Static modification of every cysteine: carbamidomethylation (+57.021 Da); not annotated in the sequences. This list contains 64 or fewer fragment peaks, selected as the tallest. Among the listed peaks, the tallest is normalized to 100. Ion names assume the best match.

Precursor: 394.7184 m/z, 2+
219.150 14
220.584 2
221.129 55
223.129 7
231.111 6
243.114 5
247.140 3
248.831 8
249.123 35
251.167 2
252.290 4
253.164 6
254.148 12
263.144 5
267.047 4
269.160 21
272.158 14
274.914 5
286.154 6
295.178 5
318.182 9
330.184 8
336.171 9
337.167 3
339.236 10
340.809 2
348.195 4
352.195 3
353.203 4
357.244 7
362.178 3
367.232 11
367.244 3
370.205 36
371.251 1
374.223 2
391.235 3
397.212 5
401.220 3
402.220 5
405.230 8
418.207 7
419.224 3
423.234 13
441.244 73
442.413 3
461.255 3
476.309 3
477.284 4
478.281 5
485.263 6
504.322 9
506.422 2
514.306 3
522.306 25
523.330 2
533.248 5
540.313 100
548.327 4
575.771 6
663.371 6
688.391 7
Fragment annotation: y(2) 269.160; y(3) 370.205; y(4) 441.244; y(4)++ 221.129; y(5) 540.313; b(2) 249.123; b(3) 348.195; b(4) 419.224; y(3)-H2O 352.195; y(4)-H2O 423.234; y(5)-H2O 522.306; b(2)-H2O 231.111; b(3)-H2O 330.184; b(4)-H2O 401.220; a(4) 391.235; VAT-H2O internal 254.148; VAT internal 272.158; FVA internal 318.182
Peptide call: TFVATIH
Match confidence: 85%
Modifications: none | Monoisotopic mass: 787.4228 Da | Backbone bonds with an ion: 4 of 6 | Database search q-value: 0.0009 | Termini: one end was not made by the enzyme

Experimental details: Sampled organism(s): Caulobacter vibrioides NA1000. Experimental condition: strain: NA1000; medium: PYE. The peptides result from digestion with trypsin. Run on timsTOF Pro.